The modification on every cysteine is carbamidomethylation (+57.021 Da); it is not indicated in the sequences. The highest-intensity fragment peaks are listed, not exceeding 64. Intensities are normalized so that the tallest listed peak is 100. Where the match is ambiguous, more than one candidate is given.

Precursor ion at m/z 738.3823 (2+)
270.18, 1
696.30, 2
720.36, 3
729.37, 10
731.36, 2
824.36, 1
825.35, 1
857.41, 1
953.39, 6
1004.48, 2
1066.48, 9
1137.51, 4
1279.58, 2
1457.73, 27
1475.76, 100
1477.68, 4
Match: QLNVFEGERVER
Reliability: 60%
Close rivals: nothing close
Interpreted peaks:
729.37	p-H2O²⁺
857.41	y7-NH3
1004.48	y8-NH3
1475.76	p
Another precursor seems to contribute: VVAAAIEQNYDER (2+, m/z 739.36): b3 270.18, y6 824.36, y7 953.39, y8 1066.48, y9 1137.51, y11 1279.58

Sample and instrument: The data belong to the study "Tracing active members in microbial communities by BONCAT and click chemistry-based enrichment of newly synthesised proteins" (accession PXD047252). The study's record names Saccharomyces cerevisiae and Escherichia coli str. K-12 substr. W3110. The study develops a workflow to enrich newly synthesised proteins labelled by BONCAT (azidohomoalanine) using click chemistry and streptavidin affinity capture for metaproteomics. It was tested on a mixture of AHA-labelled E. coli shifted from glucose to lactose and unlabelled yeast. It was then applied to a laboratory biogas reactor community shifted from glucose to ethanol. Sample conditions: extract: newly synthesised protein eluate (amino acid-blocked streptavidin beads). The protein sample was treated with trypsin for digestion. Data acquired on Bruker Daltonics timsTOF series.